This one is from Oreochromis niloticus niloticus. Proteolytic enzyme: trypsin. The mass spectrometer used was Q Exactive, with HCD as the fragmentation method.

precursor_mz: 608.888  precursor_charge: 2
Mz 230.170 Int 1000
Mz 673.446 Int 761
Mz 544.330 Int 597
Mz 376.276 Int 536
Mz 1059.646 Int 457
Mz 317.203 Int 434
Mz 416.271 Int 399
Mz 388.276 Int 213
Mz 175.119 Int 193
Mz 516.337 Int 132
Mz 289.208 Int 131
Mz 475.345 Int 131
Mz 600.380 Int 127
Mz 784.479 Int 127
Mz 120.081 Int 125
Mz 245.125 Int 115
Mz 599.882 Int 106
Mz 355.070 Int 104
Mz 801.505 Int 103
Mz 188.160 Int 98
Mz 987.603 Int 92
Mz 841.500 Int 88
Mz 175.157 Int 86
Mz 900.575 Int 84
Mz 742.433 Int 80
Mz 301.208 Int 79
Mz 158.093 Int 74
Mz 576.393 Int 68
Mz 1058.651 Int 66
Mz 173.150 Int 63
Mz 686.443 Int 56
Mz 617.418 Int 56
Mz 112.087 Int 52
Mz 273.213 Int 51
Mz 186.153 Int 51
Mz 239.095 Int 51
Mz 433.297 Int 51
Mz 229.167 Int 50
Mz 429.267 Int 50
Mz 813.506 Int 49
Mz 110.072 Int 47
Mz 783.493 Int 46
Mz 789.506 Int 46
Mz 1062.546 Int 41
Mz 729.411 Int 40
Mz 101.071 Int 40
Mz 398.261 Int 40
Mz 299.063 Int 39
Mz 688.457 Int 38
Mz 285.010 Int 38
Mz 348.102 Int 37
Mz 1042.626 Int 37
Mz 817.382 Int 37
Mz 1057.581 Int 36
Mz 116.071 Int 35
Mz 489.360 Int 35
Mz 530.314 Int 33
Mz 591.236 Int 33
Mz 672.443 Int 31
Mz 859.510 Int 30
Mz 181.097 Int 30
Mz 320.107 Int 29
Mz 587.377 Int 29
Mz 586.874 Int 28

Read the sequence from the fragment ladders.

Given a precursor m/z of 608.888 and a charge of 2+, the neutral mass equals 1215.761 Da.

y-ion ladder, read starting at the C-terminus, from H2O plus a proton (19.018):
y1 376.276: +357.258 = K(+229.16)
y2 475.345: +99.069 = V
y3 576.393: +101.048 = T
y4 673.446: +97.053 = P
y5 801.505: +128.059 = Q
y6 900.575: +99.070 = V
Last y ion to whole peptide (MH+): 316.19 = S with the terminal +229.16

b ions, from the N-terminus, starting at a proton (1.007):
b1 317.203: +316.196 = S with the terminal +229.16
b2 416.271: +99.068 = V
b3 544.330: +128.059 = Q
b5 742.433: +198.103 = a gap consistent with P + T
b6 841.500: +99.067 = V
What remains between the final b ion and the whole peptide (MH+, less water)? 357.26 = K(+229.16)

matched_peptide = (+229.16)-SVQPTVK(+229.16); calculated_mass = 1215.759 Da.

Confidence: secure
Fragment annotation: y1+ (376.28) | y2+ (475.35) | y3+ (576.39) | y4+ (673.45) | y5+ (801.51) | y6+ (900.58) | b1+ (317.20) | b2+ (416.27) | b3+ (544.33) | b5+ (742.43) | b6+ (841.50) | y5-H2O+ (783.49) | y5-NH3+ (784.48) | b2-H2O+ (398.26) | a1+ (289.21) | a2+ (388.28) | a3+ (516.34) | a6+ (813.51) | precursor-H2O++ (599.88) | precursor-NH3++ (600.38) | immonium Q (101.07) | cleaved tag (230.17)